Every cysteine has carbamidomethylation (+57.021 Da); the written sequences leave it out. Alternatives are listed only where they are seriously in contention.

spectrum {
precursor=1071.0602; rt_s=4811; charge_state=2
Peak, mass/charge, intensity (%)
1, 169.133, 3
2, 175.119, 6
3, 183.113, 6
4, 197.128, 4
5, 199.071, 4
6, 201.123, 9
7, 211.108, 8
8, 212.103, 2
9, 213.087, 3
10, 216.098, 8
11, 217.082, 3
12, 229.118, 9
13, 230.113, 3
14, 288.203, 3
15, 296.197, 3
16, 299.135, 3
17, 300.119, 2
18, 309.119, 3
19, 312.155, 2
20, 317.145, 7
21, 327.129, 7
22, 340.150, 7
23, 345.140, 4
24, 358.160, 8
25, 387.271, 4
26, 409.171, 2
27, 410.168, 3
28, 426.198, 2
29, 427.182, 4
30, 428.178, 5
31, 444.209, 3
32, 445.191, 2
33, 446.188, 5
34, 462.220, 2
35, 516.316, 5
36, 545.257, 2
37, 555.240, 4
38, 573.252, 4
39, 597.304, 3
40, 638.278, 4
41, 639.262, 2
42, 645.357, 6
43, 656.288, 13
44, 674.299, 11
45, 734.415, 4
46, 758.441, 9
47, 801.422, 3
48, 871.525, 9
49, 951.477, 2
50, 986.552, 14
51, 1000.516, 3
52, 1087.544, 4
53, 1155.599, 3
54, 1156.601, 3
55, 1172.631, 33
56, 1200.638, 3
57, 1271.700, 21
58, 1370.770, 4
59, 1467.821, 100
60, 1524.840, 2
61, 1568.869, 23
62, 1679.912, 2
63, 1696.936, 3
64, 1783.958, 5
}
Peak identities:
| m/z | ion |
|---|---|
| 175.119 | y1+ |
| 288.203 | y2+ |
| 387.271 | y3+ |
| 516.316 | y4+ |
| 645.357 | y5+ |
| 758.441 | y6+ |
| 871.525 | y7+ |
| 986.552 | y8+ |
| 1172.631 | y9+ |
| 1271.700 | y10+ |
| 1370.770 | y11+ |
| 1467.821 | y12+ |
| 734.415 | y12++ |
| 1568.869 | y13+ |
| 1696.936 | y14+ |
| 1783.958 | y15+ |
| 229.118 | b2+ |
| 358.160 | b3+ |
| 445.191 | b4+ |
| 573.252 | b5+ |
| 674.299 | b6+ |
| 1155.599 | y9-NH3+ |
| 1679.912 | y14-NH3+ |
| 211.108 | b2-H2O+ |
| 340.150 | b3-H2O+ |
| 427.182 | b4-H2O+ |
| 555.240 | b5-H2O+ |
| 656.288 | b6-H2O+ |
| 951.477 | b9-H2O+ |
| 201.123 | a2+ |
| 545.257 | a5+ |
| 169.133 | PV-CO internal |
| 197.128 | PV internal |
| 199.071 | ES-H2O internal |
| 212.103 | QT-H2O internal |
| 216.098 | SQ internal |
| 217.082 | ES internal |
| 230.113 | QT internal |
| 296.197 | PVV internal |
| 299.135 | SQT-H2O internal |
| 317.145 | SQT internal |
| 327.129 | ESQ-H2O internal |
| 345.140 | ESQ internal |
| 444.209 | VESQ internal |
| 446.188 | ESQT internal |
| 597.304 | PVVWD internal |
| 1156.601 | y9-NH3+ isotope |
Putative peptide: EVESQTPVVWDILEEVIR
Confidence: 99%
PTMs: none | Intensity explained: 89% | Protein match: DNA-directed RNA polymerase subunit beta' (rpoC, Q0K607) | Protein's organism: Cupriavidus necator | Measured neutral mass: 2140.106 Da

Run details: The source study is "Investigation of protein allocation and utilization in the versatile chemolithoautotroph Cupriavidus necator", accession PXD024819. The sample comes from Cupriavidus necator H16. The study asks how the chemolithoautotroph Cupriavidus necator H16 allocates its proteome across growth conditions. Cells were grown in chemostats limited by fructose, formate, succinate or ammonium, with the dilution (growth) rate raised stepwise from 0.05 to 0.25 per hour. Steady-state proteomes were quantified label-free and used to constrain a resource balance analysis model. Conditions of this sample: strain: H16 (DSM 428); genome: GCA_000009285.2; material: whole cells; setting: chemostat steady state; medium: minimal medium, ammonium limitation (fructose carbon source); dilution rate: 0.20 per hour. The enzyme used for digestion was trypsin. These are HCD spectra acquired on Q Exactive HF.